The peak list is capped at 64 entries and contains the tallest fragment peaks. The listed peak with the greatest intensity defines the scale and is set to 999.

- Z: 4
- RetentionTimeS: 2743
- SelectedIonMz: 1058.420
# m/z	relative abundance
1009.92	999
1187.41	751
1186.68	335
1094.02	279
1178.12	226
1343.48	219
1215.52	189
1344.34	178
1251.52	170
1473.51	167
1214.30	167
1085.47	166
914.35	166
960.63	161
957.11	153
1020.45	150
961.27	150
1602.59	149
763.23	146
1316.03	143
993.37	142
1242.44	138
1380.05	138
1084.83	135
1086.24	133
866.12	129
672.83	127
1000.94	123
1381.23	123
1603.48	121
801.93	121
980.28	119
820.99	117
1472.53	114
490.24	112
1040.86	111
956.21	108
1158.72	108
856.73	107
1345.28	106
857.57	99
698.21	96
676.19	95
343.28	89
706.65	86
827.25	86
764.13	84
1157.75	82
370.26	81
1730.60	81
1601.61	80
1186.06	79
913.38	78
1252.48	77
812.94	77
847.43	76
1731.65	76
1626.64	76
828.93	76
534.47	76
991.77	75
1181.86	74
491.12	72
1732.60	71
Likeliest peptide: [TMT6plex]-LPEEEEEEEEEEEGEDDEDADNDDNSGC[Carbamidomethyl]SGENK[TMT6plex] (secure, 99%)
Molecular formula: C159[13C]8H250N40[15N]2O84S; Calculated monoisotopic mass: 4229.6512 Da; Bond coverage: 18 of 32; Taxon: Mus musculus; Precursor neutral mass: 4229.651 Da; Order not fixed by the main ion series: P2-E4, E15-A20, D21-N25, G27-C28, G30-E31, N32-K33
Interpreted peaks: 1186.68 y20++; 1343.48 b9; 1344.34 b9 13C; 1214.30 b8; 1085.47 b7; 763.23 y5; 1380.05 y23++; 980.28 y7; 820.99 y13++; 1472.53 b10; 490.24 y2; 956.21 b6; 698.21 b4; 676.19 y4; 343.28 b1; 827.25 b5; 764.13 y5 13C; 1157.75 y19++; 1730.60 b12; 1601.61 b11; 1731.65 b12 13C; 534.47 y8++

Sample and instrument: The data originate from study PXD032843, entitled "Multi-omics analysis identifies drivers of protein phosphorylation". The sample under study is from Mus musculus. The protein sample was treated with trypsin for digestion. MS2 fragmentation method: CID. Low-resolution MS/MS; allow 0.5 m/z on fragment masses.